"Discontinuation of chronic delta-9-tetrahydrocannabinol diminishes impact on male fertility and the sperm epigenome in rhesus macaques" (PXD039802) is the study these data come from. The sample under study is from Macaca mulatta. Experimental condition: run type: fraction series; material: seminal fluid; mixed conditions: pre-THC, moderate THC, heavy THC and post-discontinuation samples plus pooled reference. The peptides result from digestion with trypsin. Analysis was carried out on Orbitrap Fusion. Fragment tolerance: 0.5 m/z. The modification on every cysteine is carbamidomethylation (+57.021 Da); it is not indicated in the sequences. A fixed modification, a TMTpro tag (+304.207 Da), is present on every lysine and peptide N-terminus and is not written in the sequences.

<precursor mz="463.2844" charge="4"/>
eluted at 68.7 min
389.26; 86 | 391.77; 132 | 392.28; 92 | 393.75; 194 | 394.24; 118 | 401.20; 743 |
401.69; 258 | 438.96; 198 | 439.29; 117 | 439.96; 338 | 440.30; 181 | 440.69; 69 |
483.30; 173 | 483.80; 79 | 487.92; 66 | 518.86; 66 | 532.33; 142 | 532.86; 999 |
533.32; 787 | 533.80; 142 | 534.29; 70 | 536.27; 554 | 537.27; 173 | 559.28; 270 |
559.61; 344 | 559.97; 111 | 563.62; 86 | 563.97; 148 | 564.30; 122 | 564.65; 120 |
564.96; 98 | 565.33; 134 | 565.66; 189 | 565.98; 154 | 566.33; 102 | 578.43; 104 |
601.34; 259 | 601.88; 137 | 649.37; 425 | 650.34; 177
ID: IDKVHLFVDR
Chance of being right: 99%
PTMs: only the fixed ones; Mass error: +0.8 ppm; Intensity explained: 50%; Backbone bonds with an ion: 7 of 9; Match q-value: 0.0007
Peak labels: 389.26 y3 | 393.75 y6++ | 439.96 y8+++ | 483.80 b3++ | 532.86 b4++ | 533.32 b2 | 536.27 y4 | 537.27 y4 iso1 | 559.61 b9+++ | 601.34 b5++ | 649.37 y5 | 650.34 y5 iso1